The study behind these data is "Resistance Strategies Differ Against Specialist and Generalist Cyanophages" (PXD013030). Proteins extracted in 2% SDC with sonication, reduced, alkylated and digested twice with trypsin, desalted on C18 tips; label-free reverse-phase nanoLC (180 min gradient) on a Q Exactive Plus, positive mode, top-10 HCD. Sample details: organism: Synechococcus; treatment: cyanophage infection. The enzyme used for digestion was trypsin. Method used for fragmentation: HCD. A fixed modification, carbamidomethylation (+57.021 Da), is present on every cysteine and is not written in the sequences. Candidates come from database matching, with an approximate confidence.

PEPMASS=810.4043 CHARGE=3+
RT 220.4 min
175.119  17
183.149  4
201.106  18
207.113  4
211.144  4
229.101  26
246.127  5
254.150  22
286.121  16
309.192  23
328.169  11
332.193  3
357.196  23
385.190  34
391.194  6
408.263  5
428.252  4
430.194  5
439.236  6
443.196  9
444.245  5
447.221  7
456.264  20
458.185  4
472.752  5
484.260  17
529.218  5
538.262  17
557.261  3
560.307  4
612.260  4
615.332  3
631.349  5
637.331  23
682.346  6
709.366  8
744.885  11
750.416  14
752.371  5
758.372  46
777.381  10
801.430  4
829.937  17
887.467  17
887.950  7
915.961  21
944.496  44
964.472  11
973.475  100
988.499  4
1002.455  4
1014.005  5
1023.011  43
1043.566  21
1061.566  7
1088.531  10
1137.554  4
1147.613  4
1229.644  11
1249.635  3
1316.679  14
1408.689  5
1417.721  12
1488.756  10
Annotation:
| m/z | ion |
|---|---|
| 175.119 | y1 +R |
| 391.194 | y3 +TD |
| 538.262 | y4 +F |
| 637.331 | y5 +V |
| 750.416 | y6 +I |
| 887.467 | y7 +H |
| 444.245 | y7²⁺ |
| 944.496 | y8 +G |
| 472.752 | y8²⁺ |
| 1043.566 | y9 +V |
| 1229.644 | y10 +W |
| 615.332 | y10²⁺ |
| 1316.679 | y11 +S |
| 1417.721 | y12 +T |
| 709.366 | y12²⁺ |
| 1488.756 | y13 +A |
| 744.885 | y13²⁺ |
| 801.430 | y14²⁺ +L |
| 829.937 | y15²⁺ +G |
| 915.961 | y17²⁺ +GD |
| 973.475 | y18²⁺ +N(deam) |
| 1023.011 | y19²⁺ +V |
| 1088.531 | y20²⁺ +M |
| 758.372 | y21³⁺ +P |
| 777.381 | y22³⁺ +G |
| 254.150 | b3 +VGP |
| 385.190 | b4 +M |
| 484.260 | b5 +V |
| 964.472 | y18-H2O²⁺ |
| 1014.005 | y19-H2O²⁺ |
| 357.196 | a4 |
| 456.264 | a5 |
| 201.106 | PM-CO internal |
| 229.101 | PM internal |
| 286.121 | GPM internal |
| 328.169 | PMV internal |
| 443.196 | PMVN(deam) internal |
Top hit: VGPMVN(deam)GDGLATSWVGHIVFTDR
Conf.: 98%
Molecular formula: C108H165N29O33S; Calculated mass: 2428.1845 Da; Share of listed intensity explained: 83%; Cleavages seen: 20 of 22; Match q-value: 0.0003; Observed mass: 2428.191 Da; Order not fixed by the main ion series: G7-D8, T21-D22